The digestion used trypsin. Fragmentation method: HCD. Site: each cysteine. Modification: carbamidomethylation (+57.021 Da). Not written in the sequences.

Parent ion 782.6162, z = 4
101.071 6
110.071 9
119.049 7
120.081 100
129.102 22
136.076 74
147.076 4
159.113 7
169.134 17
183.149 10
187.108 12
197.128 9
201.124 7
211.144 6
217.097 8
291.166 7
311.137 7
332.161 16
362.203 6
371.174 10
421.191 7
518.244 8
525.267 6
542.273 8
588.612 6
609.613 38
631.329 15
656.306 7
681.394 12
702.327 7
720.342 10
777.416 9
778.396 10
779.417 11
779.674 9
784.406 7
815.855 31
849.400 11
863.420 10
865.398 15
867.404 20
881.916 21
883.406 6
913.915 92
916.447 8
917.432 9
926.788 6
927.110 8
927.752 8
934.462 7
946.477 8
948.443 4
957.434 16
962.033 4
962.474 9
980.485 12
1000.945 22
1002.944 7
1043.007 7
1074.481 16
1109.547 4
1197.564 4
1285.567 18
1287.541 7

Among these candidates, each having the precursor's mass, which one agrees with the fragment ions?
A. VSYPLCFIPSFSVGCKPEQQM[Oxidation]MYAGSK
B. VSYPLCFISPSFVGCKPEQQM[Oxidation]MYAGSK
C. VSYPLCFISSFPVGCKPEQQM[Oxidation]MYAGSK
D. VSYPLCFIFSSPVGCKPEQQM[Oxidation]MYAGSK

Answer: D, VSYPLCFIFSSPVGCKPEQQM[Oxidation]MYAGSK. The b and y ion matches total 12 for A, 12 for B, 14 for C and 16 for D.

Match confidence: 95%
Fragment annotation:
mz,ion
120.081,Imm-F
913.915,y16++
136.076,Imm-Y
609.613,y16+++
815.855,y14++
1000.945,y18++
129.102,y1-H2O
881.916,y16-CH4SO++
867.404,b7
1285.567,y11
169.134,int PV-CO
332.161,b3-H2O
1074.481,y19++
957.434,y17++
631.329,int PLCFI
865.398,y15++
980.485,b8
187.108,b2
849.400,b7-H2O
371.174,int PLC
720.342,b6
183.149,int PL-CO
778.396,int PLCFIF
197.128,int PV
962.474,b8-H2O
518.244,int PLCF
542.273,int PVGCK
159.113,a2
291.166,y3
421.191,int LCF
656.306,y6
702.327,b6-H2O
101.071,Imm-Q
211.144,int PL
362.203,y4
525.267,y5
1109.547,b9-H2O